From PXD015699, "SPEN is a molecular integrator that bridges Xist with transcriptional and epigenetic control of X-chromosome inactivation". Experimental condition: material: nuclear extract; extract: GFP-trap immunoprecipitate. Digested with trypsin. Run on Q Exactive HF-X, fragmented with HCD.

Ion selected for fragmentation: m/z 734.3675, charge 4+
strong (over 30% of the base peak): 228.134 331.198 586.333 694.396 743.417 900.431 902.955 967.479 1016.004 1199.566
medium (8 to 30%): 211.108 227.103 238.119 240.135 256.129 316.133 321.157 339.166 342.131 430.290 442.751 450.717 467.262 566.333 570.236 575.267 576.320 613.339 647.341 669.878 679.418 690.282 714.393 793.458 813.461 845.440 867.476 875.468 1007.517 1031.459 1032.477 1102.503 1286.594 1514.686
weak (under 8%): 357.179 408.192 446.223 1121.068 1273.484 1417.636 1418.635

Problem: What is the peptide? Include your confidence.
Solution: VQPGIAGAVISAPASTPMSPAMPLDEDPSK
Probability correct: 99%

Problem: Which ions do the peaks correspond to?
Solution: b2-NH3 = 211.108 | b2 = 228.134 | internal SAP-H2O = 238.119 | internal APA = 240.135 | internal SAP = 256.129 | internal PMS = 316.133 | y3 = 331.198 | internal EDP = 342.131 | internal PAST = 357.179 | y4 = 446.223 | y8 2+ = 450.717 | internal PGIAGA = 467.262 | b6 = 566.333 | y5 = 575.267 | b8 = 694.396 | b9 = 793.458 | y8 = 900.431 | y9 = 1031.459 | y10 = 1102.503 | y11 = 1199.566 | y12 = 1286.594 | y13 = 1417.636 | y13 13C = 1418.635 | y14 = 1514.686

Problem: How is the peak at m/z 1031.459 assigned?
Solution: The identity of the m/z 1031.459 peak is y9: the last 9 residues (MPLDEDPSK), charge 1+.